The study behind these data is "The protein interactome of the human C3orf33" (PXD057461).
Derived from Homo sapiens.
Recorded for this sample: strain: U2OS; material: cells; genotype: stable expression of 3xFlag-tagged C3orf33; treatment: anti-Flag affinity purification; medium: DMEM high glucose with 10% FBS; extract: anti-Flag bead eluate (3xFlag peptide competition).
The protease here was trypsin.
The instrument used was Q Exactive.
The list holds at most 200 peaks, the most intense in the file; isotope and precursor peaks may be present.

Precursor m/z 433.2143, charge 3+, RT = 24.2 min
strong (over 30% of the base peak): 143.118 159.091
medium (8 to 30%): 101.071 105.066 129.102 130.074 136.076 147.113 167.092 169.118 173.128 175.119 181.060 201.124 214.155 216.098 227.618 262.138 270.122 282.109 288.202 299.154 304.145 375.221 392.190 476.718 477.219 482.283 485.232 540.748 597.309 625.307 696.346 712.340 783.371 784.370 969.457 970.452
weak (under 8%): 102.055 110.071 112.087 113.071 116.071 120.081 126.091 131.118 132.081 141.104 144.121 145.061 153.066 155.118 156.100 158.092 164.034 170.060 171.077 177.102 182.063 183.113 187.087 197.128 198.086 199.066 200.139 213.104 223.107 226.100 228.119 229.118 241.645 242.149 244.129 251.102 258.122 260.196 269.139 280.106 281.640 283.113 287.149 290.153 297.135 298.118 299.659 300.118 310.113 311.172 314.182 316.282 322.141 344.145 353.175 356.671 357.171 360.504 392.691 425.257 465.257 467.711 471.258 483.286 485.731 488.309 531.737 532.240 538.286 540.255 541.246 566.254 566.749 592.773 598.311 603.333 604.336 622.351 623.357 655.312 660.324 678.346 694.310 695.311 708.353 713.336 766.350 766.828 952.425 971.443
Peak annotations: 175.119: y1; 288.202: y2; 482.283: y3; 241.645: y3^2+; 597.309: y4; 299.154: y4^2+; 712.340: y5; 356.671: y5^2+; 783.371: y6; 392.190: y6^2+; 969.457: y7; 485.232: y7^2+; 592.773: y9^2+; 201.124: b2; 158.092: y1-NH3; 465.257: y3-NH3; 290.153: y4-H2O^2+; 766.350: y6-NH3; 952.425: y7-NH3; 476.718: y7-NH3^2+; 540.255: y8-H2O^2+; 540.748: y8-NH3^2+; 183.113: b2-H2O; 311.172: b3-H2O; 173.128: a2; 101.071: imm. Q; 110.071: imm. H; 112.087: imm. R-NH3; 159.091: imm. W; 299.659: y4^2+ iso1; 392.691: y6^2+ iso1; 477.219: y7-NH3^2+ iso1; 483.286: y3 iso1; 485.731: y7^2+ iso1; 541.246: y8-NH3^2+ iso1; 598.311: y4 iso1; 784.370: y6 iso1; 970.452: y7 iso1
Likeliest peptide: ISQWADDH(cam)LR 0.90
Elemental formula: C56H84N18O18; Calculated mass: 1296.6211 Da; Explained intensity: 38%; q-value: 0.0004; Precursor neutral mass: 1296.621 Da; Residues the ladder does not order: none